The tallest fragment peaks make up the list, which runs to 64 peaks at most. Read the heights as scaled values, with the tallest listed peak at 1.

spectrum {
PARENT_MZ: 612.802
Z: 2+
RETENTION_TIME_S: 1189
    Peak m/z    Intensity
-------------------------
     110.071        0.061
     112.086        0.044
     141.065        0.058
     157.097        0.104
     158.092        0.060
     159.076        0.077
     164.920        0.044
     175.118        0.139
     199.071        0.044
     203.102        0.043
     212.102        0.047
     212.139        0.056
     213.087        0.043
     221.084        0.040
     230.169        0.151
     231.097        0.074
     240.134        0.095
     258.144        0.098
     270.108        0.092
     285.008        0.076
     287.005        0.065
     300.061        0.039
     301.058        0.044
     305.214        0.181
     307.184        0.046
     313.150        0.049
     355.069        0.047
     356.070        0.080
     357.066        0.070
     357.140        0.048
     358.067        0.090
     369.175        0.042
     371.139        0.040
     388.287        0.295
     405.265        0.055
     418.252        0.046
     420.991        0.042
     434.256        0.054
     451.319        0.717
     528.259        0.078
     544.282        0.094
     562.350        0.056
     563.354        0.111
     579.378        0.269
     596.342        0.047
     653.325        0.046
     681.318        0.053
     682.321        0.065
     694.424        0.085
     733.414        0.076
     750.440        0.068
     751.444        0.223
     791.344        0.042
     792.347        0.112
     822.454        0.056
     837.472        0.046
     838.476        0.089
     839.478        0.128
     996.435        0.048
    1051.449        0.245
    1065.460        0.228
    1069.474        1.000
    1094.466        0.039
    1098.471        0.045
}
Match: (tmtpro)-ESC(cam)PNTGR (likely, 80%); alternatively another sequence or form (long shot, 20%)
Assigned peaks:
cleaved tag	305.214
y1	175.118
y5	544.282
y1-NH3	158.092
b1	434.256
b3	681.318
a3	653.325
immonium R-NH3	112.086
y7	791.344

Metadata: This one is from Mus musculus. The sample: material: chondrocytes; extract: total protein (unenriched); fraction: 11. Digestion was done with trypsin. Data were collected on Orbitrap Fusion Lumos.